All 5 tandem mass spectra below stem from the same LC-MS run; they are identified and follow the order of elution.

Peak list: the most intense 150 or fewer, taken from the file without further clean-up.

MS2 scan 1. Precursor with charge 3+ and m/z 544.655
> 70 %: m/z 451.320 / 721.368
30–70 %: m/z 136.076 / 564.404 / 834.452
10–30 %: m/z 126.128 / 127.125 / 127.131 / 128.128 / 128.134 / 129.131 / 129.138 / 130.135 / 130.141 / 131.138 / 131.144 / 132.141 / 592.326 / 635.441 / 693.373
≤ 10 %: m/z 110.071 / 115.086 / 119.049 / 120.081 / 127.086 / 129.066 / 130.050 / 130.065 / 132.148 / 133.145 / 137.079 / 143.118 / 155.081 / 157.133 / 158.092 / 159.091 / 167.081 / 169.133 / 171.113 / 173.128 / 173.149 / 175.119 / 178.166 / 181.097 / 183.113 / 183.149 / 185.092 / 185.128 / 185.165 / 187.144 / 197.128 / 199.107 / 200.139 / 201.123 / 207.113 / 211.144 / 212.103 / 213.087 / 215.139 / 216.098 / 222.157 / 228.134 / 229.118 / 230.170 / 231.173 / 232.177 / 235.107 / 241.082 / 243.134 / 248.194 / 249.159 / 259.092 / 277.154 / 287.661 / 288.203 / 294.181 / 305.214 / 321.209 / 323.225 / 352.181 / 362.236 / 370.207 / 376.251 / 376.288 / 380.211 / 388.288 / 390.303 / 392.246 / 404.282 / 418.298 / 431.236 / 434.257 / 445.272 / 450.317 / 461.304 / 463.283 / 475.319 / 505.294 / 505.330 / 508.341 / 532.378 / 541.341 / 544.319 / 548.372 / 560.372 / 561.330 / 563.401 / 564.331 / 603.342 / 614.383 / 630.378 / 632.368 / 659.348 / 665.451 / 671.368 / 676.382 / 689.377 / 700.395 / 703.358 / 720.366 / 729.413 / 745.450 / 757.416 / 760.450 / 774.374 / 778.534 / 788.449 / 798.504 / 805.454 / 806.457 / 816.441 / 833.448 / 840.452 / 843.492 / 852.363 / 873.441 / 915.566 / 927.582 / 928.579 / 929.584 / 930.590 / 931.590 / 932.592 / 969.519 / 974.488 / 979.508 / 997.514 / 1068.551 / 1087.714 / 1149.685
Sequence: [TMTpro]-GTEELYAIK[TMTpro] (99%)
Source protein: Protein kinase C alpha type (Prkca, P20444)
Fragment ions:
ion	m/z
y1	451.320
y2	564.404
y3	635.441
y4	798.504
b1	362.236
b2	463.283
b3	592.326
b4	721.368
b5	834.452
b6	997.514
b7	1068.551
b2-H2O	445.272
b4-H2O	703.358
b5-H2O	816.441
b6-H2O	979.508
a3	564.331
a4	693.373
a5	806.457
a6	969.519
AI-CO internal	157.133
AI internal	185.128
YA-CO internal	207.113
EL-CO internal	215.139
YA internal	235.107
EE-H2O internal	241.082
EL internal	243.134
LY-CO internal	249.159
EE internal	259.092
LY internal	277.154
Imm-Y	136.076
whole tag	305.214
tag reporter	126.128
tag reporter	127.125
tag reporter	127.131
tag reporter	128.128
tag reporter	128.134
tag reporter	129.131
tag reporter	129.138
tag reporter	130.135
tag reporter	130.141
tag reporter	131.138
tag reporter	131.144
tag reporter	132.141
tag reporter	132.148
tag reporter	133.145
Imm-Y isotope	137.079

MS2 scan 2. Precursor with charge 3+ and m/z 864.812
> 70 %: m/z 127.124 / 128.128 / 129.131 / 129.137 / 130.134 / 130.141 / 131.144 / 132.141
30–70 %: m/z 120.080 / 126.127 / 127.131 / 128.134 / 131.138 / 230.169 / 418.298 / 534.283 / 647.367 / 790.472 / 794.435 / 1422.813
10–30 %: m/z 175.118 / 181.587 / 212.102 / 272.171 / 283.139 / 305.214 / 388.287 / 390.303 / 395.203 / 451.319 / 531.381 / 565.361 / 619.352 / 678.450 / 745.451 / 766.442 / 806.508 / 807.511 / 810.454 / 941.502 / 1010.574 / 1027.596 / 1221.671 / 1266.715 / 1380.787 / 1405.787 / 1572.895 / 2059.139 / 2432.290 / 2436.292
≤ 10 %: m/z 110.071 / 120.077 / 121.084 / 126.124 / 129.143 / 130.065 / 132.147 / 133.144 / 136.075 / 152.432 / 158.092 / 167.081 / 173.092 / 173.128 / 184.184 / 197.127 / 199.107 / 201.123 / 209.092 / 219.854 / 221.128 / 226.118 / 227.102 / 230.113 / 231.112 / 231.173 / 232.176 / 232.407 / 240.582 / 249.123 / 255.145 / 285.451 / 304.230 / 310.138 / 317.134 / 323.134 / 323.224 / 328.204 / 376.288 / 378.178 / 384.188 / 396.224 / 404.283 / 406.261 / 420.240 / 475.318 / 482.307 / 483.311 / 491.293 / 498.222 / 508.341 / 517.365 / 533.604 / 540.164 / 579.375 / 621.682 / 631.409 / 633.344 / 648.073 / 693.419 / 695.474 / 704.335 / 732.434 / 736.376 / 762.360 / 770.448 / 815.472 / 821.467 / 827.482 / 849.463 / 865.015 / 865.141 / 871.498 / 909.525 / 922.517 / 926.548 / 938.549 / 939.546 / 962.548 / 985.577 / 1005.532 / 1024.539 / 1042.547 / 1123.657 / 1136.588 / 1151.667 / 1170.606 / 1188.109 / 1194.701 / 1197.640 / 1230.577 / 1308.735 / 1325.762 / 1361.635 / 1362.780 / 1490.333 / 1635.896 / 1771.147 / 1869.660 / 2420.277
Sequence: [TMTpro]-GGDLFFTQPNALTVTAQVRPR (99%)
Source protein: Prolyl 3-hydroxylase 3 (P3h3, Q8CG70)
Fragment ions:
ion	m/z
y1	175.118
y2	272.171
y5 2+	328.204
y7	827.482
y8	926.548
y9	1027.596
y12	1325.762
y13	1422.813
y18	2059.139
b3	534.283
b4	647.367
b5	794.435
b6	941.502
b7	1042.547
b8	1170.606
y1-NH3	158.092
y2-NH3	255.145
y7-NH3	810.454
y8-NH3	909.525
y9-NH3	1010.574
y10-NH3	1123.657
y11-NH3	1194.701
y12-NH3	1308.735
y13-NH3	1405.787
b7-H2O	1024.539
a5	766.442
PNA internal	283.139
PNAL internal	396.224
Imm-F	120.080
whole tag	305.214
tag reporter	126.124
tag reporter	126.127
tag reporter	127.124
tag reporter	127.131
tag reporter	128.128
tag reporter	128.134
tag reporter	129.131
tag reporter	129.137
tag reporter	129.143
tag reporter	130.134
tag reporter	130.141
tag reporter	131.138
tag reporter	131.144
tag reporter	132.141
tag reporter	132.147
tag reporter	133.144
Imm-F isotope	121.084

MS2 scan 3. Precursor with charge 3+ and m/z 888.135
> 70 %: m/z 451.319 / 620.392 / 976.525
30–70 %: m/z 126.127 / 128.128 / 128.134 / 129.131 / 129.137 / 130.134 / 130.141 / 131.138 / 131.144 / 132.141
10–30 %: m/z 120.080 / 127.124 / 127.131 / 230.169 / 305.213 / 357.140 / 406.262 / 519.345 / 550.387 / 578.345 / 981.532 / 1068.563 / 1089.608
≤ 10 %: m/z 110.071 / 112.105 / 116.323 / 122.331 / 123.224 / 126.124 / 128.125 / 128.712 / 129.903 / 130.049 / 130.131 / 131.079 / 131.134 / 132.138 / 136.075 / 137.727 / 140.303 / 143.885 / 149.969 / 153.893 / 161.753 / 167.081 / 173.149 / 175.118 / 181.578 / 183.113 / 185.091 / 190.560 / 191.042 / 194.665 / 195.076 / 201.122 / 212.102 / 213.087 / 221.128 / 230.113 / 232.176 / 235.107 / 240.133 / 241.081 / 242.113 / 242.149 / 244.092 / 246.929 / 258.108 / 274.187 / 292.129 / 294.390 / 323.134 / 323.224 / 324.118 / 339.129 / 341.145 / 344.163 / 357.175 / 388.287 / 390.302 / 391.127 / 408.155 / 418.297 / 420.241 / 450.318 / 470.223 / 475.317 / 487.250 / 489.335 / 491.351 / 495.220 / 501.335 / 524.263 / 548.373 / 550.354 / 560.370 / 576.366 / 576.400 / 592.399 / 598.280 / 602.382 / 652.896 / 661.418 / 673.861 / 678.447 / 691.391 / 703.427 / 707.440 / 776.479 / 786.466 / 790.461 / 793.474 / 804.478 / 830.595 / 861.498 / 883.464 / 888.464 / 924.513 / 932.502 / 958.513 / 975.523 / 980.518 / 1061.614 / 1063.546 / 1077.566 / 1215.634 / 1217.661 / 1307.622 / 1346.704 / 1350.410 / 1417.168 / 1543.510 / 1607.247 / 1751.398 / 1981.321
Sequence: [TMTpro]-TLTPSGDLQETFSGMDQVK[TMTpro] (99%)
Source protein: Presequence protease, mitochondrial (Pitrm1, Q8K411)
Fragment ions:
ion	m/z
y1	451.319
y2	550.387
y3	678.447
y4	793.474
y5	924.513
y6	981.532
y7	1068.563
y8	1215.634
b1	406.262
b2	519.345
b3	620.392
b5	804.478
b6	861.498
b7	976.525
b8	1089.608
b9	1217.661
b10	1346.704
y3-NH3	661.418
b2-H2O	501.335
b3-H2O	602.382
b5-H2O	786.466
b7-H2O	958.513
a2	491.351
a3	592.399
a5	776.479
a8	1061.614
PS-H2O internal	167.081
PS internal	185.091
QE-CO internal	230.113
FS internal	235.107
PSG internal	242.113
LQ internal	242.149
DQ internal	244.092
QE internal	258.108
FSG internal	292.129
PSGD internal	357.140
DLQ internal	357.175
SGMD internal	391.127
PSGDL internal	470.223
PSGDLQ internal	598.280
Imm-F	120.080
whole tag	305.213
tag reporter	126.124
tag reporter	126.127
tag reporter	127.124
tag reporter	127.131
tag reporter	128.125
tag reporter	128.128
tag reporter	128.134
tag reporter	129.131
tag reporter	129.137
tag reporter	130.131
tag reporter	130.134
tag reporter	130.141
tag reporter	131.134
tag reporter	131.138
tag reporter	131.144
tag reporter	132.138
tag reporter	132.141

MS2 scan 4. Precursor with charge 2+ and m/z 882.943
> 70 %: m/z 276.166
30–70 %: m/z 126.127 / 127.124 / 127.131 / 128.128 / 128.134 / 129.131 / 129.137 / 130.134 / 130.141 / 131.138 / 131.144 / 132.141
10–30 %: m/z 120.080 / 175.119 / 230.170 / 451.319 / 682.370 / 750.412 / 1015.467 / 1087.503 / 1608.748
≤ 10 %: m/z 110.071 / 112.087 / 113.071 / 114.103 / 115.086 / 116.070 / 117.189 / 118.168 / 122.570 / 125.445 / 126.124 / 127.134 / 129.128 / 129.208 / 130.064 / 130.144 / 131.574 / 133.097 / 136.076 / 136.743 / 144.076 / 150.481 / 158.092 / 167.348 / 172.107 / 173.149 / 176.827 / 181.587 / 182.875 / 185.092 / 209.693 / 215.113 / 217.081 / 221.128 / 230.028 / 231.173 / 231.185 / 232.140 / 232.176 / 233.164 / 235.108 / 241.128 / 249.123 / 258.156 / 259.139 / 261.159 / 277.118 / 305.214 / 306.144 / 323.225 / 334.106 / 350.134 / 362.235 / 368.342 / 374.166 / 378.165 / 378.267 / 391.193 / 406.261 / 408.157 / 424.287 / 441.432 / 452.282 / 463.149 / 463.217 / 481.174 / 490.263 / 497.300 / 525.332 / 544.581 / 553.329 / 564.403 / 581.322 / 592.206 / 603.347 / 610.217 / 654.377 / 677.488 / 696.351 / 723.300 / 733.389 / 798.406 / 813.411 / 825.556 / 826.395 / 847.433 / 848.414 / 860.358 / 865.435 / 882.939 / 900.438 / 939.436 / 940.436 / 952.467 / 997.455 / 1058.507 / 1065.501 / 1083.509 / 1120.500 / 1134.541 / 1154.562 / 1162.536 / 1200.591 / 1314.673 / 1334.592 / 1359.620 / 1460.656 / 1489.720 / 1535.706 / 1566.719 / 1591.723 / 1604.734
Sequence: [TMTpro]-TFEMSDFIVDTR (99%)
Source protein: Filamin-B (Flnb, Q80X90)
Fragment ions:
ion	m/z
y1	175.119
y2	276.166
y3	391.193
y4	490.263
y5	603.347
y6	750.412
y7	865.435
y8	952.467
y9	1083.509
y11	1359.620
b1	406.261
b2	553.329
b3	682.370
b4	813.411
b5	900.438
b6	1015.467
b7	1162.536
b10	1489.720
y1-NH3	158.092
y2-H2O	258.156
y2-NH3	259.139
y3-NH3	374.166
y6-NH3	733.389
y7-H2O	847.433
y7-NH3	848.414
y9-H2O	1065.501
b6-H2O	997.455
a1	378.267
a2	525.332
a3	654.377
a7	1134.541
p 2+	882.939
DT internal	217.081
FI-CO internal	233.164
FE-CO internal	249.123
FI internal	261.159
FE internal	277.118
MSD internal	334.106
SDF internal	350.134
FEM internal	408.157
EMSD internal	463.149
SDFI internal	463.217
MSDF internal	481.174
Imm-R-NH3	112.087
Imm-F	120.080
whole tag	305.214
tag reporter	126.124
tag reporter	126.127
tag reporter	127.124
tag reporter	127.131
tag reporter	127.134
tag reporter	128.128
tag reporter	128.134
tag reporter	129.128
tag reporter	129.131
tag reporter	129.137
tag reporter	130.134
tag reporter	130.141
tag reporter	130.144
tag reporter	131.138
tag reporter	131.144
tag reporter	132.141

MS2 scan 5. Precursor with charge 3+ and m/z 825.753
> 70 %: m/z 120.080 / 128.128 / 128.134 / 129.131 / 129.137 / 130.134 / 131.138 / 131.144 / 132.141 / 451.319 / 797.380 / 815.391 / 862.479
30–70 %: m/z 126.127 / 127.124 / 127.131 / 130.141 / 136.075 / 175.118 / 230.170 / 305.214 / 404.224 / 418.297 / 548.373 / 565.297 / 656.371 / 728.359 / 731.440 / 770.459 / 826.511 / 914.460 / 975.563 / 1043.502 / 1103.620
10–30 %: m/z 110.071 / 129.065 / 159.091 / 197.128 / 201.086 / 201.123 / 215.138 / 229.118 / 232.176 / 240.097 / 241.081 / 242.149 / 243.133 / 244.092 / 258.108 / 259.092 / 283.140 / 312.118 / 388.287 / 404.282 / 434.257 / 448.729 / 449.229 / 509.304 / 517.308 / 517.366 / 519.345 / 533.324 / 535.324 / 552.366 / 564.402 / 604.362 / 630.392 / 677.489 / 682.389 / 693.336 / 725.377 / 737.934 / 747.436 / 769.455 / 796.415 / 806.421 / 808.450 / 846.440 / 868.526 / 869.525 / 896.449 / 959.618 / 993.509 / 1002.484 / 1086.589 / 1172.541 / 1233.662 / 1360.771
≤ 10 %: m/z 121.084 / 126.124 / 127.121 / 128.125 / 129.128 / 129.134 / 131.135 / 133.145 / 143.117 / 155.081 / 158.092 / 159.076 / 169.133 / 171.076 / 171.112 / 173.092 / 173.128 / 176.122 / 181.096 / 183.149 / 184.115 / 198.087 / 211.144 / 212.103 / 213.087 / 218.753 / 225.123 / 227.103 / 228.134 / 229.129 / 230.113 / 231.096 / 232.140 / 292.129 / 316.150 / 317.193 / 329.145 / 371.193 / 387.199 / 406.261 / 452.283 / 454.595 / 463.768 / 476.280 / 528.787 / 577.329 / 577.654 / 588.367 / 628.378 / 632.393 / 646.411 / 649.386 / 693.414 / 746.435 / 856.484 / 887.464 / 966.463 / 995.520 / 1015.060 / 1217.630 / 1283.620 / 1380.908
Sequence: [TMTpro]-EMYSVEEAEQLMTLISAAR (99%)
Source protein: Protein O-GlcNAcase (Oga, Q9EQQ9)
Fragment ions:
ion	m/z
y1	175.118
y3	317.193
y4	404.224
y5	517.308
y6	630.392
y7	731.440
y8	862.479
y9	975.563
y10	1103.620
b1	434.257
b2	565.297
b3	728.359
b4	815.391
b5	914.460
b6	1043.502
b7	1172.541
y1-NH3	158.092
y2-NH3	229.129
y4-NH3	387.199
y10-NH3	1086.589
b4-H2O	797.380
b5-H2O	896.449
a1	406.261
SA internal	159.076
EA-CO internal	173.092
IS-CO internal	173.128
TL-H2O internal	197.128
EA internal	201.086
IS internal	201.123
SAA-H2O internal	212.103
TL internal	215.138
VE internal	229.118
SAA internal	230.113
EE-CO internal	231.096
EQ-H2O internal	240.097
EE-H2O internal	241.081
QL internal	242.149
EQ internal	258.108
EE internal	259.092
SVE internal	316.150
AEQ internal	329.145
EQL internal	371.193
Imm-Y	136.075
whole tag	305.214
tag reporter	126.124
tag reporter	126.127
tag reporter	127.121
tag reporter	127.124
tag reporter	127.131
tag reporter	128.125
tag reporter	128.128
tag reporter	128.134
tag reporter	129.128
tag reporter	129.131
tag reporter	129.134
tag reporter	129.137
tag reporter	130.134
tag reporter	130.141
tag reporter	131.135
tag reporter	131.138
tag reporter	131.144
tag reporter	132.141
tag reporter	133.145
y1 isotope	176.122

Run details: Biological source: Mus musculus. Experimental condition: material: chondrocytes; extract: total protein (unenriched); fraction: 02. The peptides come from proteins digested with trypsin. Recorded on Orbitrap Fusion Lumos.